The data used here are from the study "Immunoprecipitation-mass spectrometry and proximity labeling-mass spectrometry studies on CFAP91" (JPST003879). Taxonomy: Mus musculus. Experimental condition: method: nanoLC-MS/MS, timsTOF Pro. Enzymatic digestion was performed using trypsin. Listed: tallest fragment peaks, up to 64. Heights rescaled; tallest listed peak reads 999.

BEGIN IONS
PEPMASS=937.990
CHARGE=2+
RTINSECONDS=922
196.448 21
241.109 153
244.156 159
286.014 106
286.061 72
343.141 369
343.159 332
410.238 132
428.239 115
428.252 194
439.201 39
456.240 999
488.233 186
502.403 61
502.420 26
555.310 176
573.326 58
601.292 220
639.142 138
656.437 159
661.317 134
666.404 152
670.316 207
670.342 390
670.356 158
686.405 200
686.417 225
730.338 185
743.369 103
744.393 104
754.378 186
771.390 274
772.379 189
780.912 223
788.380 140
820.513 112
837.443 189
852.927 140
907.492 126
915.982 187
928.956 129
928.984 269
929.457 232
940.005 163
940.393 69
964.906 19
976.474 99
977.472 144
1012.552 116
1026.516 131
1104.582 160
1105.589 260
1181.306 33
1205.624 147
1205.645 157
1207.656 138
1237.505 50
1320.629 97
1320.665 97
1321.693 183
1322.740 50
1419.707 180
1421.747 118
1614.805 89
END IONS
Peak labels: 343.159 (b3); 456.240 (b4); 555.310 (b5); 573.326 (y5); 661.317 (int(PTGYIE)); 670.342 (b6); 686.405 (y6); 771.390 (b7); 852.927 (y16++); 928.984 (parent-H2O++); 1026.516 (b10); 1104.582 (y10); 1205.645 (y11); 1320.665 (y12)
ID: [+57.0215]-LDGLVDTPTGYIESLPK (very likely)
Modified residues: carbamidomethylation on the N-terminus | Calculated mass: 1873.9673 Da | Backbone bonds with an ion: 9 of 16 | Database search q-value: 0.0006 | Organism: Mus musculus | Measured neutral mass: 1873.965 Da | Residues the ladder does not order: D2-G3, P8-G10, E13-K17